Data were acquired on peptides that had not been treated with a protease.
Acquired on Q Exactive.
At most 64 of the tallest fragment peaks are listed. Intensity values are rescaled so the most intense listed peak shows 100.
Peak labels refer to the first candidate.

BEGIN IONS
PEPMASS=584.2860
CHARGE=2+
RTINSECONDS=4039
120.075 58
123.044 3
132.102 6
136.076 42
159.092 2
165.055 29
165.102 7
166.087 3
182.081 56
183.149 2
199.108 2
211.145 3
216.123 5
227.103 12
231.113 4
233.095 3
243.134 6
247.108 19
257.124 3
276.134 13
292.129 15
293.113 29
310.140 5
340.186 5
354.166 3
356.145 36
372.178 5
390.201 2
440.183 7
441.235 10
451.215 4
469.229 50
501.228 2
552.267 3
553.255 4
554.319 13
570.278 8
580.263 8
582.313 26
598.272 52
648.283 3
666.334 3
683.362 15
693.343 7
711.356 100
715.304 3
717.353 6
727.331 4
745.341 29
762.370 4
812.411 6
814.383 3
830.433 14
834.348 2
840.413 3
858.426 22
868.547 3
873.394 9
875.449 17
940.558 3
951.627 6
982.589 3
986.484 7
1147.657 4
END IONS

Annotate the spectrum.
182.081 [y1]; 310.140 [y2]; 211.145 [b2]; 340.186 [b3]; 469.229 [b4]; 582.313 [b5]; 711.356 [b6]; 858.426 [b7]; 986.484 [b8]; 292.129 [y2-H2O]; 293.113 [y2-NH3]; 440.183 [y3-NH3]; 451.215 [b4-H2O]; 693.343 [b6-H2O]; 840.413 [b7-H2O]; 183.149 [a2]; 441.235 [a4]; 554.319 [a5]; 683.362 [a6]; 830.433 [a7]; 199.108 [PE-CO internal]; 227.103 [PE internal]; 243.134 [EL internal]; 276.134 [FQ internal]; 354.166 [EEL-H2O internal]; 356.145 [PEE internal]; 372.178 [EEL internal]; 390.201 [LEF internal]; 598.272 [PEELE internal]; 745.341 [PEELEF internal]; 136.076 [immonium Y]

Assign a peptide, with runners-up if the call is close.
IPEELEFQY 0.99

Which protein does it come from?
Protein zer-1 homolog (ZER1, Q7Z7L7), residues 467 to 475.